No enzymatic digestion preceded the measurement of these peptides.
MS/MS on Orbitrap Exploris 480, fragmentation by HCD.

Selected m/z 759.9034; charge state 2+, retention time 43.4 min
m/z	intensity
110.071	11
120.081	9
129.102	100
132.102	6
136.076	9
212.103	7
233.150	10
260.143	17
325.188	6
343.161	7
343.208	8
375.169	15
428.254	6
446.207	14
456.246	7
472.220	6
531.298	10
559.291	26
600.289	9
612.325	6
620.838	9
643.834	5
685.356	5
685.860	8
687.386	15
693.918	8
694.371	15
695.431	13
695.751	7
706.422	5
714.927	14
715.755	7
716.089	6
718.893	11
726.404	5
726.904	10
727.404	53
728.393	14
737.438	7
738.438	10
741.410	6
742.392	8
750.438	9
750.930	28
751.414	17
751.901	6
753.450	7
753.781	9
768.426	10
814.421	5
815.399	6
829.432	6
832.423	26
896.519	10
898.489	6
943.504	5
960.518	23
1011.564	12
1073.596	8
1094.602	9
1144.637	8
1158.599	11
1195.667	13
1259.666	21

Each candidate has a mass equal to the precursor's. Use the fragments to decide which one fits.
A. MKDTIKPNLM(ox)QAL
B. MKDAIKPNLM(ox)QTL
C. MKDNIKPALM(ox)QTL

B

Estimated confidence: firm
Assignments: 132.102 y1 +L; 233.150 y2 +T; 832.423 y7; 960.518 y8 +K; 1073.596 y9 +I; 1144.637 y10 +A; 1259.666 y11 +D; 260.143 b2 +MK; 375.169 b3 +D; 446.207 b4 +A; 559.291 b5 +I; 687.386 b6 +K; 898.489 b8 +PN; 1011.564 b9 +L; 1158.599 b10 +M(ox); 643.834 b11++ +Q; 768.426 y7-CH4SO; 815.399 y7-NH3; 896.519 y8-CH4SO; 1195.667 y11-CH4SO; 1094.602 b10-CH4SO; 685.356 b12-H2O++; 531.298 a5; 325.188 internal PNL; 472.220 internal PNLM(ox); 685.860 b12-H2O++ isotope